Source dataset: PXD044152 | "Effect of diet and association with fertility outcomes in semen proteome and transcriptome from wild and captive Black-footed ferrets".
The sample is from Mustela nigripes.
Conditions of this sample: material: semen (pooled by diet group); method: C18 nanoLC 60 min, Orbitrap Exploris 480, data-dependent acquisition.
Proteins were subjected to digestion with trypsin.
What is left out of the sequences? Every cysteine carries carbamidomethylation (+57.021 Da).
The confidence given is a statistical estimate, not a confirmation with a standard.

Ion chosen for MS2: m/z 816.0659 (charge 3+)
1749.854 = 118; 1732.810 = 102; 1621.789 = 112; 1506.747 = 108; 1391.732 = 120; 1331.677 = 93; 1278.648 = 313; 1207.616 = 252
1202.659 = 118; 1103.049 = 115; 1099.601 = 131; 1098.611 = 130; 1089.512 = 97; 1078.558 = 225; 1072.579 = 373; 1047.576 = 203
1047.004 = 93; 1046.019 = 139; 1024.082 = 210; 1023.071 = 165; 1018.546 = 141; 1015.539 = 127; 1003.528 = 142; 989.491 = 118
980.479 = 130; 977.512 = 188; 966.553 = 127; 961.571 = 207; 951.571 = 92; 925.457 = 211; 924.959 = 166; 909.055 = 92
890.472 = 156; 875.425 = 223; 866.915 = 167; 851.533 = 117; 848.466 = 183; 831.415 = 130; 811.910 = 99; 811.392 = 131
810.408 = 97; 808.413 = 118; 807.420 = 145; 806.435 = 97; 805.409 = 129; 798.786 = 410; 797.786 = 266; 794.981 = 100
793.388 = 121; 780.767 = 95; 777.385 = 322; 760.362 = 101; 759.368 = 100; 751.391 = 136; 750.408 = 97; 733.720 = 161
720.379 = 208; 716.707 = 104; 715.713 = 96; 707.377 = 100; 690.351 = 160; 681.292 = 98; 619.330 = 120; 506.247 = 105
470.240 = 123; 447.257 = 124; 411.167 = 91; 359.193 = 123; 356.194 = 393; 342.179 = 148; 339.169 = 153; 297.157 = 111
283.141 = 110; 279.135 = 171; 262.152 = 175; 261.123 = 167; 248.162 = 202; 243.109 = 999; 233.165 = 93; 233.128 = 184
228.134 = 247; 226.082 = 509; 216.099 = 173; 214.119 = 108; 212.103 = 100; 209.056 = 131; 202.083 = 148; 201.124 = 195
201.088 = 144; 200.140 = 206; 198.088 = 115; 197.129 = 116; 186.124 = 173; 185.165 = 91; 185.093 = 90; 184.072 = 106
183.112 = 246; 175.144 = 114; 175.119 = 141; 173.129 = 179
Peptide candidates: {"NQLNQVQDDLAETEKTLEETK": "99%"}
Intensity explained: 38% | Cleavages seen: 17 of 20 | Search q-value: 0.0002 | Residues whose order the peaks leave open: N1-Q2, T20-K21
Peak annotations: 226.082 b2-NH3, 243.109 b2, 248.162 y2, 339.169 b3-NH3, 342.179 NQV internal, 356.194 b3, 359.193 y3-H2O, 470.240 b4, 506.247 y4, 619.330 y5, 720.379 y6, 807.420 b7-H2O, 810.408 precursor-NH3³⁺, 811.392 y14²⁺, 848.466 y7, 866.915 y15-NH3²⁺, 875.425 y15²⁺, 924.959 y16²⁺, 925.457 y16²⁺ 13C, 977.512 y8, 980.479 y17-NH3²⁺, 1046.019 y18²⁺, 1078.558 y9, 1207.616 y10, 1278.648 y11, 1391.732 y12, 1506.747 y13, 1621.789 y14, 1732.810 y15-NH3, 1749.854 y15